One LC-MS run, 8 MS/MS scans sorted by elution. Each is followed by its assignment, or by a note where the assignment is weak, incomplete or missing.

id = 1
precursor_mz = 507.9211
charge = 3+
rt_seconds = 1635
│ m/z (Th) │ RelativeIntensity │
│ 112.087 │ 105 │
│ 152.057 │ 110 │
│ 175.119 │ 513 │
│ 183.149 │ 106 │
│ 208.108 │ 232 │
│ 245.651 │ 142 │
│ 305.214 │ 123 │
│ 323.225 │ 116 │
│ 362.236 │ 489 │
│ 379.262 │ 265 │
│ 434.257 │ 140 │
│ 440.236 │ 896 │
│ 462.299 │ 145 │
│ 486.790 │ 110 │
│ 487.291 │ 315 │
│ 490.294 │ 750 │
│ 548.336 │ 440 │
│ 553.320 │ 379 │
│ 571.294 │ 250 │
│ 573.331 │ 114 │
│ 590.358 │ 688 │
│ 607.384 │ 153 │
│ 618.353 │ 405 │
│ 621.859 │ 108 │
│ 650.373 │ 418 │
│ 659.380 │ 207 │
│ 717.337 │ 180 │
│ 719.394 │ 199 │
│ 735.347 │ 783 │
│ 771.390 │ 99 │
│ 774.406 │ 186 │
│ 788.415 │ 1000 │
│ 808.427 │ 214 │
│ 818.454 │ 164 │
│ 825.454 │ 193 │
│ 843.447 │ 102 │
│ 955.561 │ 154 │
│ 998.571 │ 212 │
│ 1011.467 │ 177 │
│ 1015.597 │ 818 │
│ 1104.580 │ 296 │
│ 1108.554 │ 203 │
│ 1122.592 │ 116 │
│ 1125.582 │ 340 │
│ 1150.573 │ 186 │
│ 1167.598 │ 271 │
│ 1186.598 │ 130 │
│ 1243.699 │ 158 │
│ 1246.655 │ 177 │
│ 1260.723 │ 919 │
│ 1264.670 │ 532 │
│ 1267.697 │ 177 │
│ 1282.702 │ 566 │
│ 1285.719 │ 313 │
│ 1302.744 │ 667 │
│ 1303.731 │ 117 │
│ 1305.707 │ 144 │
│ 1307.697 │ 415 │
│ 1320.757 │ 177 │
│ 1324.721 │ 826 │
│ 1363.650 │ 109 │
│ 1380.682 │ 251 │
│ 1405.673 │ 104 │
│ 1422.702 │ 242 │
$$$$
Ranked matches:
1. [TMTpro]-GQQSS[Phospho]PIAGHR | 95%
Peaks accounted for: 440.236 = y4; 490.294 = b2; 590.358 = a3; 175.119 = y1; 362.236 = b1; 650.373 = y6; 618.353 = b3; 553.320 = y5; 719.394 = y7-H3PO4; 774.406 = b5-H3PO4; 462.299 = a2; 305.214 = cleaved tag; 112.087 = immonium R-NH3

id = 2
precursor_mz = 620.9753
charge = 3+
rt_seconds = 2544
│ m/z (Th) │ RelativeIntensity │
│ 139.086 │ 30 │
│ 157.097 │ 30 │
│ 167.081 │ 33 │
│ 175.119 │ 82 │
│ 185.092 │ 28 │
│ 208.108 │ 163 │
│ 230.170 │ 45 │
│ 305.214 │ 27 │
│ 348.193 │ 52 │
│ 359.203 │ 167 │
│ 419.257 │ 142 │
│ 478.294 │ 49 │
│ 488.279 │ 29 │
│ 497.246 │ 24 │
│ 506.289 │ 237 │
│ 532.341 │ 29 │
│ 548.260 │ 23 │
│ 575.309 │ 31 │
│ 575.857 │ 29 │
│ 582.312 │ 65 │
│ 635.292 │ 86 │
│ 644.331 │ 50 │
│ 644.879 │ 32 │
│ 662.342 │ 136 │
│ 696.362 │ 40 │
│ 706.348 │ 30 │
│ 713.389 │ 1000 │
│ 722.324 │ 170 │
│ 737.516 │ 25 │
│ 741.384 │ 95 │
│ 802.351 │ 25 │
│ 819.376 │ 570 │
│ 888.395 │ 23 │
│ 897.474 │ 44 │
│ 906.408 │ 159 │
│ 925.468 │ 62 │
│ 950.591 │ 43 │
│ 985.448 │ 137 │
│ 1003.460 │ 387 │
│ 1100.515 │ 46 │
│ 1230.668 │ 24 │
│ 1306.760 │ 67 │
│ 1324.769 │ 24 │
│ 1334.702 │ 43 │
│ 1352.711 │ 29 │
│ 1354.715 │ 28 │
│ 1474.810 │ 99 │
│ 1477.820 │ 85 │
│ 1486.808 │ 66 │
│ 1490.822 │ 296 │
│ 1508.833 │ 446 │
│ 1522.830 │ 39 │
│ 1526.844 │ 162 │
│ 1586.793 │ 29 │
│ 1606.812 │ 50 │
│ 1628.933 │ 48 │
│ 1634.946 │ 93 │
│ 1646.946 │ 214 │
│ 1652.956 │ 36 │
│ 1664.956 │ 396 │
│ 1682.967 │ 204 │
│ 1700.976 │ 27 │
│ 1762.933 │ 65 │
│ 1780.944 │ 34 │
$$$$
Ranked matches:
1. [TMTpro]-K[TMTpro]SGS[Phospho]ISSS[Phospho]PSR | 45%
2. [TMTpro]-K[TMTpro]S[Phospho]GSISSS[Phospho]PSR | 20%
3. [TMTpro]-K[TMTpro]SGS[Phospho]ISS[Phospho]SPSR | 10%
4. something unlisted | 25%
Too few site-determining ions to place the modification firmly.
Peaks accounted for for the first candidate: 359.203 = y3; 175.119 = y1; 950.591 = b4-H3PO4; 532.341 = b5-H3PO4²⁺; 575.857 = b6-H3PO4²⁺; 305.214 = cleaved tag; 737.516 = b1; 1230.668 = b6-H2O

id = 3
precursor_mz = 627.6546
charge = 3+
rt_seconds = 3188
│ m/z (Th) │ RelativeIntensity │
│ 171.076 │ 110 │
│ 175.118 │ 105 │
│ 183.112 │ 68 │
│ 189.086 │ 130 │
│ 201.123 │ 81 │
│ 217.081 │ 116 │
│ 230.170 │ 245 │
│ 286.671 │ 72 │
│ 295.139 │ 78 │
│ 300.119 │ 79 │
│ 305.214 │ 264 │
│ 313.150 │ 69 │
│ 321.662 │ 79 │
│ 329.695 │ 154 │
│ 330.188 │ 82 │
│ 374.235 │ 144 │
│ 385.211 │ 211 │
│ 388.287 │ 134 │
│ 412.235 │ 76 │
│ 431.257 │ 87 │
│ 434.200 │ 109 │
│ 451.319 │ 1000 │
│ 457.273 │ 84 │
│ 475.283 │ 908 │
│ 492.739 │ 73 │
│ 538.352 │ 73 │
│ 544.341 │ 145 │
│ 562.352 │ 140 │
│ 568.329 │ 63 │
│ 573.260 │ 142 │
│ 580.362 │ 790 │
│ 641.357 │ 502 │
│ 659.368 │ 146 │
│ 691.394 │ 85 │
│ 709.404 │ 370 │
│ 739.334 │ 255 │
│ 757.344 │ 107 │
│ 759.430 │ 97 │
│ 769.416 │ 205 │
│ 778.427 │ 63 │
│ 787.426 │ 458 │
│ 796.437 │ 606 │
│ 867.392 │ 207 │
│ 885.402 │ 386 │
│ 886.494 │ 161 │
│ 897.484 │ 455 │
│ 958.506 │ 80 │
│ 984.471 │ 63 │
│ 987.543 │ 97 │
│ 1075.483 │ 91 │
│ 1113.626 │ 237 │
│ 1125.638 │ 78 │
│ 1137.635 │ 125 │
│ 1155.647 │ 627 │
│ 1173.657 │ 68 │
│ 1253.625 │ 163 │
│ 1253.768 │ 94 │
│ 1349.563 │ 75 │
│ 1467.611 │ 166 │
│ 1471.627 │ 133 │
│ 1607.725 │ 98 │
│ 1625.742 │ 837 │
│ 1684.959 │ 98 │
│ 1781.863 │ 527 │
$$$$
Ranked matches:
1. [TMTpro]-S[Phospho]TPSQVTSEEK[TMTpro] | 65%
2. [TMTpro]-ST[Phospho]PSQVTSEEK[TMTpro] | 30%
Too few site-determining ions to place the modification firmly.
Peaks accounted for for the first candidate: 451.319 = y1; 475.283 = b2-H3PO4; 580.362 = y2; 796.437 = y4; 787.426 = b5-H3PO4; 897.484 = y5; 885.402 = b5; 709.404 = y3; 305.214 = cleaved tag; 739.334 = b4-H2O; 867.392 = b5-H2O; 886.494 = b6-H3PO4; 659.368 = b4-H3PO4; 573.260 = b2; 562.352 = y2-H2O; 189.086 = TS internal; 217.081 = SE internal; 171.076 = TS-H2O internal; 757.344 = b4; 987.543 = b7-H3PO4; 691.394 = y3-H2O; 201.123 = VT internal; 295.139 = PSQ-H2O internal; 313.150 = PSQ internal; 183.112 = VT-H2O internal; 778.427 = y4-H2O; 984.471 = b6

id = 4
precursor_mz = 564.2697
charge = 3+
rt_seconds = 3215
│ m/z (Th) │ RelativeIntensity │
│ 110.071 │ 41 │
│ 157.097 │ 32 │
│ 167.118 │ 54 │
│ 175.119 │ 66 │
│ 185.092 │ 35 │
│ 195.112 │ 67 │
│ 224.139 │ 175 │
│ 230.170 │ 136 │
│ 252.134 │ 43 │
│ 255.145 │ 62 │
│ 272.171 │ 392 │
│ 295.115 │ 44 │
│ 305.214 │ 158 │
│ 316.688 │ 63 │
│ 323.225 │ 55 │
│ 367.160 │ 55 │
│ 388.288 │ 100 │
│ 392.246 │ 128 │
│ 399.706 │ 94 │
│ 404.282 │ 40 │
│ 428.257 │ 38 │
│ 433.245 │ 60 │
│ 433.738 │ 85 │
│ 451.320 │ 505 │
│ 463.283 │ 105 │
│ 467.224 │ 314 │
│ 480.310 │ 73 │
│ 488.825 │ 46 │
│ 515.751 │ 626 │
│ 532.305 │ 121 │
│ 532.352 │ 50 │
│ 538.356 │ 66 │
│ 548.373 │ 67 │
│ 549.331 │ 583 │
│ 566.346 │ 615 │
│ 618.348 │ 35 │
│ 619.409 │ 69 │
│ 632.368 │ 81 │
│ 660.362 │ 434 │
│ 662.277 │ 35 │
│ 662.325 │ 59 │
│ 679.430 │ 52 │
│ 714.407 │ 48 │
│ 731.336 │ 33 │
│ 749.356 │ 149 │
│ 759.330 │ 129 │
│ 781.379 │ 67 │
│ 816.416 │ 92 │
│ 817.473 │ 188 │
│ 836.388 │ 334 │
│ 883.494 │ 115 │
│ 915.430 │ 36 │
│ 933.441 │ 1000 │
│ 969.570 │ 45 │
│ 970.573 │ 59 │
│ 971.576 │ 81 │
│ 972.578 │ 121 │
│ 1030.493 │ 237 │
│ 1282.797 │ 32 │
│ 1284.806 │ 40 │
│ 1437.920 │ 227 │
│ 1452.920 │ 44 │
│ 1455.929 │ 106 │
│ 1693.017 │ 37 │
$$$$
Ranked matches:
1. [TMTpro]-SAS[Phospho]QSS[Phospho]LDK[TMTpro] | 55%
2. [TMTpro]-SAS[Phospho]QS[Phospho]SLDK[TMTpro] | 40%
3. [TMTpro]-SASQS[Phospho]S[Phospho]LDK[TMTpro] | 5%
Too few site-determining ions to place the modification firmly.
Peaks accounted for for the first candidate: 566.346 = y2; 451.320 = y1; 660.362 = b4-H3PO4; 305.214 = cleaved tag; 392.246 = b1; 532.305 = b3-H3PO4; 463.283 = b2; 679.430 = y3

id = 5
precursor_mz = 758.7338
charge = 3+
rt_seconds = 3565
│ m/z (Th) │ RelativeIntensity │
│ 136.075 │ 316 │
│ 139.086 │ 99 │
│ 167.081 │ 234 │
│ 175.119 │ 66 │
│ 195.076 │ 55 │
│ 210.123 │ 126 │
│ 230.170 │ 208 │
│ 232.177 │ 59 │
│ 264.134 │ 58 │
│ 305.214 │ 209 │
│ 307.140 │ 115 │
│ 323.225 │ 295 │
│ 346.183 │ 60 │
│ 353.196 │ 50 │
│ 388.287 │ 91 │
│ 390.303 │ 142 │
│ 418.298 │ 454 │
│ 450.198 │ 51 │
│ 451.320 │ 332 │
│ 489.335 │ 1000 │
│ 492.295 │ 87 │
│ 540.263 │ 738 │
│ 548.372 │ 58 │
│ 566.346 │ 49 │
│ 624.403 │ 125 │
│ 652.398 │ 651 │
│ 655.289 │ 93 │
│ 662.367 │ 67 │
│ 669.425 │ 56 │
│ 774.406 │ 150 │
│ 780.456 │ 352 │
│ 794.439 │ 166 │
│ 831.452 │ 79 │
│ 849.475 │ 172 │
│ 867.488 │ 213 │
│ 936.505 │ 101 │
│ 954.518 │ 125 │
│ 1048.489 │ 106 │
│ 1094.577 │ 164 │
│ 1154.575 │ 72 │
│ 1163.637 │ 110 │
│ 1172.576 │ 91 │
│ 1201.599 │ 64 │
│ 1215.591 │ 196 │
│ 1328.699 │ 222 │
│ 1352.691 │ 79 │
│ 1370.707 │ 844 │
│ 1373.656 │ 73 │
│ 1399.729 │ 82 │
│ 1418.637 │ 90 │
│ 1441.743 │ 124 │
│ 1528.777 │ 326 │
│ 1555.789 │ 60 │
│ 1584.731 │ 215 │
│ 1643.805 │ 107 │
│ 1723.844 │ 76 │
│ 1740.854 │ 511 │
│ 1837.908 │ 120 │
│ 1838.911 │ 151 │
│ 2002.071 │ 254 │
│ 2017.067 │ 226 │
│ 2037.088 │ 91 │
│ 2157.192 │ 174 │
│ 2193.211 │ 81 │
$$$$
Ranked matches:
1. [TMTpro]-K[TMTpro]MDETDASS[Phospho]AVK[TMTpro] | 50%
2. [TMTpro]-K[TMTpro]MDETDAS[Phospho]SAVK[TMTpro] | 40%
Too few site-determining ions to place the modification firmly.
Peaks accounted for for the first candidate: 451.320 = y1; 1328.699 = b6; 305.214 = cleaved tag; 492.295 = b3²⁺; 1399.729 = b7; 1555.789 = b9-H3PO4

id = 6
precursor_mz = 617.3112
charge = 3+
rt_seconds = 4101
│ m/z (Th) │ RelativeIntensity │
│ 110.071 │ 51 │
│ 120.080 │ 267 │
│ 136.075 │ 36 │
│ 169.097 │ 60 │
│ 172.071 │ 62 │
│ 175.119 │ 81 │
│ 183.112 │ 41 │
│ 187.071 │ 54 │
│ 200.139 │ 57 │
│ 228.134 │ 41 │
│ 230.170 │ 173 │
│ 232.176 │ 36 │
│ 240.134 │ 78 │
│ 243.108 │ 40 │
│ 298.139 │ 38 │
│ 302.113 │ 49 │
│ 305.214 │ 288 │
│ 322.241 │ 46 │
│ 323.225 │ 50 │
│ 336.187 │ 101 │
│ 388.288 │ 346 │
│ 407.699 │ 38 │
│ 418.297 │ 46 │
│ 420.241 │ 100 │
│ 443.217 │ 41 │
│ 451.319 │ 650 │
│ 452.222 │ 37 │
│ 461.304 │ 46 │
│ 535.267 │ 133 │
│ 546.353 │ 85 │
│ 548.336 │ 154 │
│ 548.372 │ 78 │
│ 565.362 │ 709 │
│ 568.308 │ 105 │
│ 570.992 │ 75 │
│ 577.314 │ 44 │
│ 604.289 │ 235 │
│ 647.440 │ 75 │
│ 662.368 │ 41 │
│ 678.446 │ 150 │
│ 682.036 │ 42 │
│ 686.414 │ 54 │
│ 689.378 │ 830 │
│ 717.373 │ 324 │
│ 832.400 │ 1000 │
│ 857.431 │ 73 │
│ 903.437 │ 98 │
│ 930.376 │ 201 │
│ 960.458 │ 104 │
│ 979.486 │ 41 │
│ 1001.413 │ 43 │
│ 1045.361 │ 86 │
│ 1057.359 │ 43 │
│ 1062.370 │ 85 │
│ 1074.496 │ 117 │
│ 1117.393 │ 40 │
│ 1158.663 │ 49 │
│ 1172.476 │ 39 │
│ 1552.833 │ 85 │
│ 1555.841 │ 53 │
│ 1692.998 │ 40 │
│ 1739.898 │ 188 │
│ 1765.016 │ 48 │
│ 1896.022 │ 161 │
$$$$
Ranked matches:
1. [TMTpro]-DDS[Phospho]LDAGNLNK[TMTpro] | 99%
Peaks accounted for: 832.400 = b5-H3PO4; 565.362 = y2; 451.319 = y1; 717.373 = b4-H3PO4; 305.214 = cleaved tag; 604.289 = b3-H3PO4; 930.376 = b5; 548.336 = y2-NH3; 678.446 = y3; 535.267 = b2; 1074.496 = b8-H3PO4; 960.458 = b7-H3PO4; 420.241 = b1; 903.437 = b6-H3PO4; 172.071 = GN internal; 200.139 = NL-CO internal; 187.071 = DA internal; 1001.413 = b6; 228.134 = NL internal; 243.108 = AGN internal; 1172.476 = b8

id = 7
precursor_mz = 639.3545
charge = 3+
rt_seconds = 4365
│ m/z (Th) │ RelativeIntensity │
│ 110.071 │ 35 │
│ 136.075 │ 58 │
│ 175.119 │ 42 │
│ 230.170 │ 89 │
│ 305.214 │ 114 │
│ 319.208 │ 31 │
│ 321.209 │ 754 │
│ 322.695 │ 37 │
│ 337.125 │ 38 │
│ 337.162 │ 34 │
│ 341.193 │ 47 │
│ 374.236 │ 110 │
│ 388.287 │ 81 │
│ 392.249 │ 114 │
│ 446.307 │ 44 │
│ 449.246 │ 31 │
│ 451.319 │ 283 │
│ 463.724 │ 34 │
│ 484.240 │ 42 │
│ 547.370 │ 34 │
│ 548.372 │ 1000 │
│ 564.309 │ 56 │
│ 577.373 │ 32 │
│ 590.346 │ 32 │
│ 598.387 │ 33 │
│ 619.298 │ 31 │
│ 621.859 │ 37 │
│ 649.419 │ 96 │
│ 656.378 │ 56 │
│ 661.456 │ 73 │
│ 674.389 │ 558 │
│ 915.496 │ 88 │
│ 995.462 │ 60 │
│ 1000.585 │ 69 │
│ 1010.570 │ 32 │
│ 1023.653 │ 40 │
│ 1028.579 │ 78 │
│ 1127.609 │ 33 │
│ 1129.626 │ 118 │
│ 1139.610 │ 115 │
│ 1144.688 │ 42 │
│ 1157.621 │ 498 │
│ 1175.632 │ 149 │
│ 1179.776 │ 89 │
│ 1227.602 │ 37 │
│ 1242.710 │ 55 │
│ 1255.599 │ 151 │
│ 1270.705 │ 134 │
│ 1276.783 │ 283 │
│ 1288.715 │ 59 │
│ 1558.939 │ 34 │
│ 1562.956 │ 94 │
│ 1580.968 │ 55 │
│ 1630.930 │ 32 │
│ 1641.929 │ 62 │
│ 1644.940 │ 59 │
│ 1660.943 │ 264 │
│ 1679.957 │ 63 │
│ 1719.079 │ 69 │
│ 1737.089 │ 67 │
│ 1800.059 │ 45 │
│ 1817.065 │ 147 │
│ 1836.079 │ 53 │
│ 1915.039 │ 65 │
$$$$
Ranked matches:
1. [TMTpro]-RGSS[Phospho]PGSLEIPK[TMTpro] | 90%
2. [TMTpro]-RGS[Phospho]SPGSLEIPK[TMTpro] | 10%
Too few site-determining ions to place the modification firmly.
Peaks accounted for for the first candidate: 548.372 = y2; 674.389 = b4-H3PO4; 1157.621 = b9-H3PO4; 451.319 = y1; 1255.599 = b9; 1270.705 = b10-H3PO4; 305.214 = cleaved tag; 915.496 = b7-H3PO4; 1028.579 = b8-H3PO4; 661.456 = y3; 995.462 = b7-H2O; 484.240 = PGSLE internal; 1144.688 = y8; 1227.602 = a9; 463.724 = b6²⁺; 577.373 = a3; 619.298 = b9-H2O²⁺

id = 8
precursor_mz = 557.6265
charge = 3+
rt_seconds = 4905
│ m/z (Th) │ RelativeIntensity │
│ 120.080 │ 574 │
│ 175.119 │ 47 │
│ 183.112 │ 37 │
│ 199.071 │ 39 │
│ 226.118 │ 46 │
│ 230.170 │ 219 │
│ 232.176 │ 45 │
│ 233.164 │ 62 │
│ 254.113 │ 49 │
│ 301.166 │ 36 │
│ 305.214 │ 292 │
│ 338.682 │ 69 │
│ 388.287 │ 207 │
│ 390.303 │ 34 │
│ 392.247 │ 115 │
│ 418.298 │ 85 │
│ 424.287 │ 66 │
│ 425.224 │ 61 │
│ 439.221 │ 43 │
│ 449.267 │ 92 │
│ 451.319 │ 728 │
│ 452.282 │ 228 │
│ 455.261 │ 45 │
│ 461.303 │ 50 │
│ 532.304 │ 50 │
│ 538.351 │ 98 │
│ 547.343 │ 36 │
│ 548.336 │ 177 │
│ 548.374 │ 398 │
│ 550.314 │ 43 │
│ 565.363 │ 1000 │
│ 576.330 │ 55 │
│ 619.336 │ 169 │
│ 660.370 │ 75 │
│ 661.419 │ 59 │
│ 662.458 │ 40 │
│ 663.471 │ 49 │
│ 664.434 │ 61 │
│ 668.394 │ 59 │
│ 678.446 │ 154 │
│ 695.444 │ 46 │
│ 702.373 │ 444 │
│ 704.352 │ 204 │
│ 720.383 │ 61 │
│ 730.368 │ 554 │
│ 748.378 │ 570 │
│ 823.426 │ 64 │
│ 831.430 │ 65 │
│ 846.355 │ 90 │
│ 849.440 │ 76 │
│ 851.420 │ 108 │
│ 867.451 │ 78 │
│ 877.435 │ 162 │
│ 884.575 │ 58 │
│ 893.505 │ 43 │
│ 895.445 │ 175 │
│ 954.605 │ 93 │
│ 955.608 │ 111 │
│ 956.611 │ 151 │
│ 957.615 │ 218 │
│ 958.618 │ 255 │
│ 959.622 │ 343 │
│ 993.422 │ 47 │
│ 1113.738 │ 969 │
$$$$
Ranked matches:
1. [TMTpro]-SGTS[Phospho]EFLNK[TMTpro] | 98%
Peaks accounted for: 565.363 = y2; 451.319 = y1; 120.080 = immonium F; 748.378 = b5-H3PO4; 305.214 = cleaved tag; 548.336 = y2-NH3; 895.445 = b6-H3PO4; 619.336 = b4-H3PO4; 678.446 = y3; 392.247 = b1; 449.267 = b2; 846.355 = b5; 661.419 = y3-NH3; 532.304 = b3-H2O; 993.422 = b6; 550.314 = b3

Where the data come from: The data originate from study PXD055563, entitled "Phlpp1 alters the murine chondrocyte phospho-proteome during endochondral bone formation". Material from Mus musculus was analysed. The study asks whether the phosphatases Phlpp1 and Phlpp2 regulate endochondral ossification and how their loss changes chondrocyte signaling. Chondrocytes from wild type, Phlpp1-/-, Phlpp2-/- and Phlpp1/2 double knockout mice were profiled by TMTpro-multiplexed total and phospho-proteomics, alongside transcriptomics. Conditions of this sample: material: chondrocytes; extract: phosphopeptide enriched (Fe-NTA); fraction: 11. Digestion enzyme: trypsin. The data come from Orbitrap Fusion Lumos.